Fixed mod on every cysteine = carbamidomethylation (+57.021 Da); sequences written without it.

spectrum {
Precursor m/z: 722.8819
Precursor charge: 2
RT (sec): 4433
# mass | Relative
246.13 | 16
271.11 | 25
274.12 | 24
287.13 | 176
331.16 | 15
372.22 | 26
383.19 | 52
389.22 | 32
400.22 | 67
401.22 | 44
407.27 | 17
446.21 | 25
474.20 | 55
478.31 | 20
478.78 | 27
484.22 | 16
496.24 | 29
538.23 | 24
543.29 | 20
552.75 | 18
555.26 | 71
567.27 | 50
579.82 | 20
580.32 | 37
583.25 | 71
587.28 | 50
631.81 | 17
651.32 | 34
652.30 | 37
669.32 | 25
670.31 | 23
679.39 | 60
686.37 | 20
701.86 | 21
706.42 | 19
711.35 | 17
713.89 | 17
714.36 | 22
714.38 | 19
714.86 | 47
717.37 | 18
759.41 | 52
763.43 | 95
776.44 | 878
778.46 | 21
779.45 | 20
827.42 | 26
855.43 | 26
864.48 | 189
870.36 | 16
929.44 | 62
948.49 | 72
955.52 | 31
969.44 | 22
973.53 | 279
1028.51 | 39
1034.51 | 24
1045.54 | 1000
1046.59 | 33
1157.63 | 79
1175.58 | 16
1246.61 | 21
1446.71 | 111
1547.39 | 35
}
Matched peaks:
679.39 y5
776.44 y6 +P
948.49 y8 +GD
1045.54 y9 +P
579.82 y10²⁺ +L
287.13 b3 +TGQ
400.22 b4 +L
669.32 b7 +PGD
759.41 y6-NH3
383.19 b4-NH3
652.30 b7-NH3
372.22 a4
714.36 parent-NH3²⁺
Putative peptide: TGQLPGDPPLFFR
How sure: 0.90
Calculated mass: 1443.7510 Da | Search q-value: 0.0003 | Stretches of unproven order: T1-Q3, G6-D7, P9-R13

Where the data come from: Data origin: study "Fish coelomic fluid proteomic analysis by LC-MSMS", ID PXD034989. Cleavage enzyme: trypsin. Spectra from timsTOF Pro.